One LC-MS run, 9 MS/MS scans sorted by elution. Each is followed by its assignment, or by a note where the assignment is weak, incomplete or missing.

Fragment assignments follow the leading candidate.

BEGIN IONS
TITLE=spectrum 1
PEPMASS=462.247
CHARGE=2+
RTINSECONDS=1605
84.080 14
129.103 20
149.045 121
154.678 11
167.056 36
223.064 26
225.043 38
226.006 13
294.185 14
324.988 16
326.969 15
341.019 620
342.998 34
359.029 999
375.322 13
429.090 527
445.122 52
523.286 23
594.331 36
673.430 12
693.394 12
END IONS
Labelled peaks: {"294.185": "y2", "523.286": "y4", "594.331": "y5", "693.394": "y6", "129.103": "y1-H2O", "84.080": "imm. K-NH3"}
Best match: ETVATQFK - very likely
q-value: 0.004
Residues whose order the peaks leave open: E1-T2, T5-Q6, F7-K8

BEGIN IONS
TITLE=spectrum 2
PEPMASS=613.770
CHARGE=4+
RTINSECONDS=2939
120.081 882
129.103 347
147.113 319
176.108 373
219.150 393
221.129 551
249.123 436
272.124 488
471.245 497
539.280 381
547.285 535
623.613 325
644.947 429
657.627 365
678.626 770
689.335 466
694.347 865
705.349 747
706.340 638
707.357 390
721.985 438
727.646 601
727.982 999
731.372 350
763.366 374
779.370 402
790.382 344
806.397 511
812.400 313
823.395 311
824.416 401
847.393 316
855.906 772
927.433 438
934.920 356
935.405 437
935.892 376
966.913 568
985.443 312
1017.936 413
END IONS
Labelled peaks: {"147.113": "y1", "539.280": "y4", "790.382": "y6", "927.433": "y7", "689.335": "y11²⁺", "812.400": "y13²⁺", "855.906": "y14²⁺", "966.913": "y15²⁺", "644.947": "y15³⁺", "678.626": "y16³⁺", "727.646": "y17³⁺", "272.124": "b3", "129.103": "y1-H2O", "547.285": "y9-H2O²⁺", "847.393": "y14-NH3²⁺", "120.081": "imm. F", "727.982": "y17³⁺+i"}
Best match: GDVFTC[Cysteinyl]SVM[Oxidation]HEALHNHYTQK - very likely
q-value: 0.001
Residues whose order the peaks leave open: G1-V3, V8-M9, H10-L13, N15-H16, Y17-Q19

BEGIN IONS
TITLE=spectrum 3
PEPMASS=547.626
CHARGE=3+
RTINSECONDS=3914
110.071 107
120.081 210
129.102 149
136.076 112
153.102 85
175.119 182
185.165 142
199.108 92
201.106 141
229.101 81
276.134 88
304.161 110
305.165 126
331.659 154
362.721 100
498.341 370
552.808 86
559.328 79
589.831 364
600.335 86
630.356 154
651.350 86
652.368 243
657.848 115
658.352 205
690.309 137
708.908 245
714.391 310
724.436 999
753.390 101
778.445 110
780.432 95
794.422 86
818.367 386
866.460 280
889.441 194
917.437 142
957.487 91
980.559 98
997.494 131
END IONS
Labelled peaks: {"175.119": "y1", "498.341": "y4", "724.436": "y6", "362.721": "y6²⁺", "690.309": "b5", "818.367": "b6", "917.437": "b7", "889.441": "a7"}
Best match: RPC[Cysteinyl]TIQVPEPILR - long shot

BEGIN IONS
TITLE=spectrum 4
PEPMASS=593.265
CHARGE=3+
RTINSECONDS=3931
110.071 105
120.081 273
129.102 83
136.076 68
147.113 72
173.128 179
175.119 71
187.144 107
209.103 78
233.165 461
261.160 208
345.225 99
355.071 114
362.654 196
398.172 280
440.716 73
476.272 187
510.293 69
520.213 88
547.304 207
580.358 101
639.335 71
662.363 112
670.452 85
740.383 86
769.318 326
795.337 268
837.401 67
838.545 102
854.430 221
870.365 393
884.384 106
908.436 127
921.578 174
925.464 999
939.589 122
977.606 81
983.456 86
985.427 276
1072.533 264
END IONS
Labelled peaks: {"175.119": "y1", "345.225": "y3", "547.304": "y5", "769.318": "y6", "870.365": "y7", "983.456": "y8", "520.213": "b4", "362.654": "b6²⁺", "795.337": "b7", "398.172": "b7²⁺", "110.071": "imm. H", "120.081": "imm. F"}
Best match: NHMHFGAITC[Cysteinyl]AMGIR - very likely
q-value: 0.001
Residues whose order the peaks leave open: N1-H4, F5-G6, A11-M12, G13-I14

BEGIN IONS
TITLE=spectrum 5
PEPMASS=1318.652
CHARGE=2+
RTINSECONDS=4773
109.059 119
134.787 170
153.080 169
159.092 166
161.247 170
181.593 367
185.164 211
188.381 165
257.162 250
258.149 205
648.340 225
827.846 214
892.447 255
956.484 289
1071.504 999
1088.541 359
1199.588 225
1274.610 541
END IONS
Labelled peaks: {"648.340": "y5", "892.447": "y7", "956.484": "b8", "1071.504": "b9", "1199.588": "b10", "257.162": "y2-H2O", "258.149": "y2-NH3", "185.164": "a2", "159.092": "imm. W"}
Best match: VIETNRENDKQETWMLMELQK at M+1 - very likely
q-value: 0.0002
Residues whose order the peaks leave open: V1-N8, Q11-W14, M15-L16, M17-K21

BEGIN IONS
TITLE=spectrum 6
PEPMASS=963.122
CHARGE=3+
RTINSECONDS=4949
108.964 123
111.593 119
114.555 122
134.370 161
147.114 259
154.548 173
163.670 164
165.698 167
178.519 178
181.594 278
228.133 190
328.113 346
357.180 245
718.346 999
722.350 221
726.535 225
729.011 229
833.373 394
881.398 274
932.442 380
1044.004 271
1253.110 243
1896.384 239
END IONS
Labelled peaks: {"147.114": "y1", "718.346": "y6", "833.373": "y7", "932.442": "y8", "228.133": "b2", "357.180": "b3", "328.113": "int DPD"}
Best match: LNEFHNKPINTDDESSLVDPDDIMK at M+1 - very likely
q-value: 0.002
Residues whose order the peaks leave open: L1-N2, F4-L17, P20-M24

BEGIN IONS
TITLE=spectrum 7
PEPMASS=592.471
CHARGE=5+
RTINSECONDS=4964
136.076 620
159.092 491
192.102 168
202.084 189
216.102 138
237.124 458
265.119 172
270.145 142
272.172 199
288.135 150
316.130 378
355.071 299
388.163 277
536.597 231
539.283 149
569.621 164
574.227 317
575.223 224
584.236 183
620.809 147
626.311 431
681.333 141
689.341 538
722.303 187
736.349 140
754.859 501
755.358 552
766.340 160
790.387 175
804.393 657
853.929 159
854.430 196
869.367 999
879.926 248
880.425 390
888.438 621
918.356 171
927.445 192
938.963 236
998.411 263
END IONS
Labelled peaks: {"539.283": "y4", "270.145": "y4²⁺", "790.387": "y6", "927.445": "y7", "620.809": "y10²⁺", "689.341": "y11²⁺", "754.859": "y12²⁺", "804.393": "y13²⁺", "536.597": "y13³⁺", "136.076": "imm. Y", "159.092": "imm. W", "755.358": "y12²⁺+i"}
Best match: RWQEGNVFSC[Carbamidomethyl]SVMHEALHNHYTQK - likely

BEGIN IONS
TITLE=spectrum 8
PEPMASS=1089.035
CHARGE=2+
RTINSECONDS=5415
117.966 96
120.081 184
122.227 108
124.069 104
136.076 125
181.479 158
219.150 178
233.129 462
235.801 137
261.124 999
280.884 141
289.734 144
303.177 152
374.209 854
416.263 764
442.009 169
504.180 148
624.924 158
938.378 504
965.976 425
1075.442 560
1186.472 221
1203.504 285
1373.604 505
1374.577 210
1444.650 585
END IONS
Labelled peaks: {"303.177": "y3", "416.263": "y4", "938.378": "y8", "1075.442": "y9", "1203.504": "y10", "1373.604": "y12", "1444.650": "y13", "965.976": "y17²⁺", "1186.472": "y10-NH3", "219.150": "a2", "233.129": "int PY-CO", "261.124": "int PY", "374.209": "int PYL", "120.081": "imm. F", "136.076": "imm. Y"}
Best match: FVPYLIAGIQHGC[Cysteinyl]QDIGAR - long shot

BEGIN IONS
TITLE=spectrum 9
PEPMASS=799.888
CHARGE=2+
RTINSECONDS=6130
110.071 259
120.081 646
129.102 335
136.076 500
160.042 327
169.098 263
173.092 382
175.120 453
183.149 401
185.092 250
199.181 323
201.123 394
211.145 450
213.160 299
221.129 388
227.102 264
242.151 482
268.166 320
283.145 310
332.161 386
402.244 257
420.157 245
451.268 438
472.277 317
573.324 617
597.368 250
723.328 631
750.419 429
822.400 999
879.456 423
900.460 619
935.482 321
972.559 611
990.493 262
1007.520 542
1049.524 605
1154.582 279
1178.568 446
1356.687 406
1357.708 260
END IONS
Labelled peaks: {"175.120": "y1", "402.244": "y3", "723.328": "y5", "822.400": "y6", "935.482": "y7", "1049.524": "y8", "1178.568": "y9", "173.092": "b2", "120.081": "imm. F"}
Best match: TATFENIVC[Cysteinyl]VLNR - very likely
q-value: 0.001
Residues whose order the peaks leave open: T1-A2, T3-F4, C9-V10, L11-N12

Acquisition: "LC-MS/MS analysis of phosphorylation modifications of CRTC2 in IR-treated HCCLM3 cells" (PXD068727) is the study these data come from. Sample from Homo sapiens. Experimental condition: strain: HCCLM3; material: cells; treatment: ionizing irradiation; extract: CRTC2 pull-down, tryptic digest. Cleavage enzyme: trypsin. Data were collected with HCD fragmentation on Orbitrap Eclipse.